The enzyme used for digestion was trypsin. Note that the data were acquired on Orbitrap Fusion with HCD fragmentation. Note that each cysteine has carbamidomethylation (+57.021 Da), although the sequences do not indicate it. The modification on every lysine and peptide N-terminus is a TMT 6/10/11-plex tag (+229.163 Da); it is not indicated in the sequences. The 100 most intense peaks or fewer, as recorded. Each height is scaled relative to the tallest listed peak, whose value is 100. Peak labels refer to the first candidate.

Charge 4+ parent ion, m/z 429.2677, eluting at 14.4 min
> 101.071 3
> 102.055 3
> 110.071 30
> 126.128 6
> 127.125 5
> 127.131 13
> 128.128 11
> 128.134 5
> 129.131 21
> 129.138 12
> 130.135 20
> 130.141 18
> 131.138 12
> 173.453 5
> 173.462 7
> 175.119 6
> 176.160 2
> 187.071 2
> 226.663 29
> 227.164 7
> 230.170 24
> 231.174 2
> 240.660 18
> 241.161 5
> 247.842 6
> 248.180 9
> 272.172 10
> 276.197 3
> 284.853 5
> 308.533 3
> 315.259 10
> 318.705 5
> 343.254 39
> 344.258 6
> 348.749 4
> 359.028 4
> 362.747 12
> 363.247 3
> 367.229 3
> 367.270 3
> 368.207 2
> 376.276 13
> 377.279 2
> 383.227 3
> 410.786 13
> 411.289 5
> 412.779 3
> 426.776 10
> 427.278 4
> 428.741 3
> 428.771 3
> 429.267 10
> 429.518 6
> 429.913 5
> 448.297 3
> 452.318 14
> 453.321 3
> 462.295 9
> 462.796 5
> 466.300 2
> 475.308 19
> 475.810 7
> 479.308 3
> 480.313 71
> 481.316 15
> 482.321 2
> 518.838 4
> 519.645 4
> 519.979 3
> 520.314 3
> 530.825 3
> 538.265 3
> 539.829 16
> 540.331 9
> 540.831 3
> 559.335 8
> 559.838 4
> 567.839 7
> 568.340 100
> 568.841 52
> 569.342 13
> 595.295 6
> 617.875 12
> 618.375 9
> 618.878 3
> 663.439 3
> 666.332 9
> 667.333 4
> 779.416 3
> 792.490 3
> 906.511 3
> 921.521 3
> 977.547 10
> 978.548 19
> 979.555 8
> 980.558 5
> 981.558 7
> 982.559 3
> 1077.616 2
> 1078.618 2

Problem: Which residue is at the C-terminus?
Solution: Lysine [K].

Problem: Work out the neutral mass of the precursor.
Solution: Subtract 1.00728 from the m/z and multiply the result by 4: 1713.042 Da.

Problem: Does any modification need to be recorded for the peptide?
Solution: No modifications to list.

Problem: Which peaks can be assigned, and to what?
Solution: 568.340 y6²⁺, 480.313 b2, 568.841 y6²⁺ isotope, 343.254 b1, 110.071 imm H, 230.170 whole tag, 129.131 tag reporter, 130.135 tag reporter, 475.308 y4²⁺, 240.660 b2²⁺, 130.141 tag reporter, 539.829 y5²⁺, 481.316 b2 isotope, 452.318 a2, 127.131 tag reporter, 569.342 y6²⁺ 2nd isotope, 376.276 y1, 410.786 y3²⁺, 131.138 tag reporter, 129.138 tag reporter, 617.875 y7²⁺, 128.128 tag reporter, 315.259 a1, 429.267 p⁴⁺, 540.331 y5²⁺ isotope, 618.375 y7²⁺ isotope, 559.335 y6-H2O²⁺, 475.810 y4²⁺ isotope, 126.128 tag reporter, 429.518 p⁴⁺ isotope, 344.258 b1 isotope, 318.705 b4²⁺, 128.134 tag reporter, 127.125 tag reporter, 411.289 y3²⁺ isotope, 241.161 b2²⁺ isotope, 559.838 y6-H2O²⁺ isotope, 102.055 imm E, 453.321 a2 isotope, 530.825 y5-H2O²⁺, 618.878 y7²⁺ 2nd isotope, 367.270 y2²⁺, 540.831 y5²⁺ 2nd isotope, 383.227 b5²⁺, 231.174 whole tag isotope, 466.300 y4-H2O²⁺, 482.321 b2 2nd isotope, 187.071 internal GE, 377.279 y1 isotope

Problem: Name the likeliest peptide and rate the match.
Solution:
#1 LHVGEESKK - 0.99

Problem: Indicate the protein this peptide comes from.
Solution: Phosphatidylinositol 5-phosphate 4-kinase type-2 beta (PIP4K2B, P78356), residues 250 to 258.

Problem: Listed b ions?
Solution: b1, b2, b4 and b5.

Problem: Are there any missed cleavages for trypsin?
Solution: Missed cleavage count: 1; located after K8.

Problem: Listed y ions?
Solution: y1, y2, y3, y4, y5, y6 and y7.